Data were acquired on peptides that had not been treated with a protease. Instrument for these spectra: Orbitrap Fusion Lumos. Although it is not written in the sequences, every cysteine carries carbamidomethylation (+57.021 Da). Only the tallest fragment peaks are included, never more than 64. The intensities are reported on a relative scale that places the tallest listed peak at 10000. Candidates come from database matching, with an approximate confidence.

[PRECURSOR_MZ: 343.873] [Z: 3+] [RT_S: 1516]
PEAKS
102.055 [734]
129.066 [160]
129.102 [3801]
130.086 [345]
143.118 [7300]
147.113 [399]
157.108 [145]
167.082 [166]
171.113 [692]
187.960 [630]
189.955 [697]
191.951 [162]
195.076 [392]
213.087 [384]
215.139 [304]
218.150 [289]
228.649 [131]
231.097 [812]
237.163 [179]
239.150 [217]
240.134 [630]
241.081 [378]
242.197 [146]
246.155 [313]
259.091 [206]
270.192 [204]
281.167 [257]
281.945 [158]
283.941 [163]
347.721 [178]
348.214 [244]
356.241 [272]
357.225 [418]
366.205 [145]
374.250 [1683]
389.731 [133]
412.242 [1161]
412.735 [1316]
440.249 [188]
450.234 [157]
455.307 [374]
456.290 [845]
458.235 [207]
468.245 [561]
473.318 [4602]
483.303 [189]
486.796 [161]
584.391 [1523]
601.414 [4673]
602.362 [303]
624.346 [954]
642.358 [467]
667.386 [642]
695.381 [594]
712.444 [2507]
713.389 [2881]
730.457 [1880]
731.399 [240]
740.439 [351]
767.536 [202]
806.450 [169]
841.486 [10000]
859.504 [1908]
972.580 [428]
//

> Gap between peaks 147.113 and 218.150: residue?
The separation is 71.037, consistent with alanine (A) at residue mass 71.037.

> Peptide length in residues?
9 residues.

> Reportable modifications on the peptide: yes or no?
No modifications to list.

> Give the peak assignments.
immonium E at 102.055 | y1-H2O at 129.102 | y1-NH3 at 130.086 | a2 at 143.118 | y1 at 147.113 | b2 at 171.113 | y2 at 218.150 | y4-NH3^2 at 228.649 | EE-CO internal at 231.097 | y4^2 at 237.163 | EE-H2O internal at 241.081 | EE internal at 259.091 | y3-H2O at 356.241 | y3-NH3 at 357.225 | y3 at 374.250 | y4-H2O at 455.307 | y4-NH3 at 456.290 | y4 at 473.318 | y8^2 at 486.796 | y5-NH3 at 584.391 | y5 at 601.414 | y6-H2O at 712.444 | y6 at 730.457 | y7-H2O at 841.486 | y7 at 859.504 | y8 at 972.580

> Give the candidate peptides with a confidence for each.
{"GLEEKVRAK": "99%"}